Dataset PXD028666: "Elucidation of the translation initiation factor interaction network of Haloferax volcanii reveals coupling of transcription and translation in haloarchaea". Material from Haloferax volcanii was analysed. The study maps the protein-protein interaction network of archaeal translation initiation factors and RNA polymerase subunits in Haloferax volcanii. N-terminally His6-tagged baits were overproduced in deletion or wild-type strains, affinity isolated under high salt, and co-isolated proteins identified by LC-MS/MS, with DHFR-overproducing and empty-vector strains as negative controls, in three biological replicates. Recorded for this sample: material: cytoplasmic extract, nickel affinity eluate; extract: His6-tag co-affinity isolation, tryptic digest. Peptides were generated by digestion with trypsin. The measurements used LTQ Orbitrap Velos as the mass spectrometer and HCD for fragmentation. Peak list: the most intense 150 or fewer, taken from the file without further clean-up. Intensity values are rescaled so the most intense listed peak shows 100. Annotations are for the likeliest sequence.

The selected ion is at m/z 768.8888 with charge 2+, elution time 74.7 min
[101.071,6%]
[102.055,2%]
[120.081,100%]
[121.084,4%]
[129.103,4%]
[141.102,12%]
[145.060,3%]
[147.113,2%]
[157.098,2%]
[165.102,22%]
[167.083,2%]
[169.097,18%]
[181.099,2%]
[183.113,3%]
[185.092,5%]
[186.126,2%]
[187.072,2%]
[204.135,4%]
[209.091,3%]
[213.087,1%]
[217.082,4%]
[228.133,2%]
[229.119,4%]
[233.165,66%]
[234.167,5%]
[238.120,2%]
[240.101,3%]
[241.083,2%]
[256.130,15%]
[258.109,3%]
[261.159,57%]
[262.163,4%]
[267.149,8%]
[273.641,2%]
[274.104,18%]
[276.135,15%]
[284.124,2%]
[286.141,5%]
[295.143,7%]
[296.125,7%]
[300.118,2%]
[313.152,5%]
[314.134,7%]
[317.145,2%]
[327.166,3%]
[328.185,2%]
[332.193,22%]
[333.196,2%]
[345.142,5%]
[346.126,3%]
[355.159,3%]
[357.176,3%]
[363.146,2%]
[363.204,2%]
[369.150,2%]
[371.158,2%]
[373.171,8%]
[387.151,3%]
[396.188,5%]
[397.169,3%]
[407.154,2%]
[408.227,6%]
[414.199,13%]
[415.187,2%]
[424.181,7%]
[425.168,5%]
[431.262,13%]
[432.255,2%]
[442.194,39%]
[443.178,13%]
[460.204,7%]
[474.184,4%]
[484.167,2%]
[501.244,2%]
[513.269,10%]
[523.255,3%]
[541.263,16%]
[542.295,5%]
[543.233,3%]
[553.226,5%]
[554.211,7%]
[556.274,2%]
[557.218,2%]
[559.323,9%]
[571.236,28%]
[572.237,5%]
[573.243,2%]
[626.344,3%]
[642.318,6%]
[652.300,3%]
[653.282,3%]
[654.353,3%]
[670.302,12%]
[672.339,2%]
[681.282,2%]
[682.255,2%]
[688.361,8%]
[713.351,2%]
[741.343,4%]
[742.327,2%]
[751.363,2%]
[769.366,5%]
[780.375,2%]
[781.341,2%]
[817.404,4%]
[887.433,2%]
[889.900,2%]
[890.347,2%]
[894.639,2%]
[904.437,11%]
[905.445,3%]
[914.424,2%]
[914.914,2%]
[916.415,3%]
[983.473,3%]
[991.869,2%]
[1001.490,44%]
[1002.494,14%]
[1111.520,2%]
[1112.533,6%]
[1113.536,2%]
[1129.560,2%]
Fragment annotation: 147.113 [y1 +K], 204.135 [y2 +G], 332.193 [y4 +AG], 431.262 [y5 +V], 559.323 [y6 +Q], 688.361 [y7 +E], 817.404 [y8 +E], 904.437 [y9 +S], 1001.490 [y10 +P], 501.244 [y10 2+], 1129.560 [y11 +Q], 261.159 [b2 +LF], 408.227 [b3 +F], 129.103 [y1-H2O], 186.126 [y2-H2O], 542.295 [y6-NH3], 983.473 [y10-H2O], 1112.533 [y11-NH3], 556.274 [y11-H2O 2+], 233.165 [a2], 157.098 [internal PS-CO], 167.083 [internal PS-H2O], 185.092 [internal PS], 217.082 [internal SE], 228.133 [internal QV], 258.109 [internal EQ], 267.149 [internal FF-CO], 276.135 [internal FQ], 295.143 [internal FF], 296.125 [internal PSE-H2O], 313.152 [internal QPS], 314.134 [internal PSE], 346.126 [internal SEE], 357.176 [internal EQV], 387.151 [internal EEQ], 442.194 [internal QPSE], 443.178 [internal PSEE], 474.184 [internal SEEQ], 571.236 [internal PSEEQ], 670.302 [internal PSEEQV], 101.071 [Q immonium], 102.055 [E immonium], 120.081 [F immonium], 121.084 [F immonium iso1], 234.167 [a2 iso1], 262.163 [b2 iso1], 333.196 [y4 iso1], 572.237 [internal PSEEQ iso1], 573.243 [internal PSEEQ iso2], 905.445 [y9 iso1], 1002.494 [y10 iso1], 1113.536 [y11-NH3 iso1]
Call: LFFQPSEEQVAGGK 0.99
Mods: none | Formula: C70H105N17O22 | Precursor mass error: +0.7 ppm | Matched intensity: 66%